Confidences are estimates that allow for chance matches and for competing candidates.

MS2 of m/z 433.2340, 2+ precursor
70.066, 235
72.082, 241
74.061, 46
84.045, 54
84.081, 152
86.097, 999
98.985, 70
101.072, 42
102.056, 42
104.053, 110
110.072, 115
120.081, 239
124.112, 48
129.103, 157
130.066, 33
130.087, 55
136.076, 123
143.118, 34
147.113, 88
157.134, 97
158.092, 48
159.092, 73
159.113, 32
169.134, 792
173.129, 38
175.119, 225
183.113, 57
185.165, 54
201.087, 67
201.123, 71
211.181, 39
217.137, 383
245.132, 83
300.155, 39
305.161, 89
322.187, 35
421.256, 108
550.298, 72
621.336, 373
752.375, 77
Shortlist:
1. LMAEVFR: 99%
Elemental formula: C39H64N10O10S; Monoisotopic mass: 864.4528 Da; Matched intensity: 57%; Cleavages seen: 6 of 6; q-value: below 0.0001; Protein: COP9 signalosome complex subunit 1 (EmuJ_000933300, A0A068YA22); Residues: 404-410; Protein's organism: Echinococcus multilocularis; Observed mass: 864.453 Da; Order not shown by the fragments: none
Assignments: [(175.12, "y1"), (322.19, "y2"), (421.26, "y3"), (550.30, "y4"), (621.34, "y5"), (752.38, "y6"), (245.13, "b2"), (158.09, "y1-NH3"), (305.16, "y2-NH3"), (217.14, "a2"), (201.09, "internal-AE"), (300.16, "internal-AEV"), (72.08, "Imm-V"), (84.05, "Imm-E-H2O"), (86.10, "Imm-L/I"), (102.06, "Imm-E"), (104.05, "Imm-M"), (120.08, "Imm-F")]

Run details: Sample organism: Echinococcus multilocularis. Digestion protease: trypsin. Tandem mass spectra were obtained by HCD.